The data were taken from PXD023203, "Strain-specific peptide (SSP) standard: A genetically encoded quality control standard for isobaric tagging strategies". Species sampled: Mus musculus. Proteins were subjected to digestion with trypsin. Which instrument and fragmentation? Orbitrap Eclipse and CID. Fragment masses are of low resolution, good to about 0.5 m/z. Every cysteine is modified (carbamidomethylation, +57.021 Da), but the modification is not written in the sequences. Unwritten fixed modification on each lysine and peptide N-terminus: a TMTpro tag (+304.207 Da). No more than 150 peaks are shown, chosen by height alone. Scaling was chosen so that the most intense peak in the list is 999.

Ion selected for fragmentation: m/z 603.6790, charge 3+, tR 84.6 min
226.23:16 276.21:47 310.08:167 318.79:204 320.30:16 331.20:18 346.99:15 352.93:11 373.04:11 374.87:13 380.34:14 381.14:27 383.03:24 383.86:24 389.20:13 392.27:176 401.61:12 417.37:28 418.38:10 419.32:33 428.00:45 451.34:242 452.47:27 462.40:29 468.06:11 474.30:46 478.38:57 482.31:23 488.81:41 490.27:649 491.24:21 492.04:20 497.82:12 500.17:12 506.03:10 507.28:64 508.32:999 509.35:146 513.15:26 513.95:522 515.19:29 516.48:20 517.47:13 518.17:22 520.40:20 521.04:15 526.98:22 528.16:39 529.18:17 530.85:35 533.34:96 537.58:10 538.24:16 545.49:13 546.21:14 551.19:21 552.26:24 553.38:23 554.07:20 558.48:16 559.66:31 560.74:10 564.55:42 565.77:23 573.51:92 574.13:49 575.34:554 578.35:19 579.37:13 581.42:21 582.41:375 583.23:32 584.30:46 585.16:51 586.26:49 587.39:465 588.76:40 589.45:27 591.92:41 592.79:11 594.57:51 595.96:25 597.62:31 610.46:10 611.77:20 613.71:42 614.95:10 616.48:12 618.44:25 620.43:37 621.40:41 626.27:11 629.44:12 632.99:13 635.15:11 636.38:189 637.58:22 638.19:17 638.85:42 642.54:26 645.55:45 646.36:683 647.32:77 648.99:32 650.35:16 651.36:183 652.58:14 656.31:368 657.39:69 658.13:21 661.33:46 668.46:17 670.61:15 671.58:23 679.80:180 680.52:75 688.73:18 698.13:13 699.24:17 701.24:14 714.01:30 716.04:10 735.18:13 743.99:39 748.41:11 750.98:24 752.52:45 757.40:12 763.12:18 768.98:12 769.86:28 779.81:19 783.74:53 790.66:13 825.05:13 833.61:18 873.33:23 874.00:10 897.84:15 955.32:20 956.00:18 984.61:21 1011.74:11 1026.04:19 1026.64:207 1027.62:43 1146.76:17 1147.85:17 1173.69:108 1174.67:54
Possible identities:
  PMLPPDAFQGK [secure, 99%]
Modifications: only the fixed ones
Formula: C71[13C]14H135N15[15N]4O21S
Calculated mass: 1808.0152 Da
Precursor mass error: -0.0 ppm
Bond coverage: 6 of 10
Protein match: 2,4-dienoyl-CoA reductase [(3E)-enoyl-CoA-producing], mitochondrial (Decr1, Q9CQ62)
Protein positions: 50-60
Species: Mus musculus
Order taken from the database: P1-M2, P4-A7
Ions assigned:
| m/z | ion |
|---|---|
| 451.34 | y1 |
| 508.32 | y2 |
| 636.38 | y3 |
| 318.79 | y3^2 |
| 392.27 | y4^2 |
| 582.41 | y8^2 |
| 638.85 | y9^2 |
| 533.34 | b2 |
| 646.36 | b3 |
| 1026.64 | b7 |
| 513.95 | b7^2 |
| 1173.69 | b8 |
| 587.39 | b8^2 |
| 651.36 | b9^2 |
| 679.80 | b10^2 |
| 490.27 | y2-18 |
| 573.51 | y8-18^2 |
| 452.47 | y1 13C |
| 491.24 | y2-18 13C |
| 509.35 | y2 13C |
| 647.32 | b3 13C |
| 1027.62 | b7 13C |
| 1174.67 | b8 13C |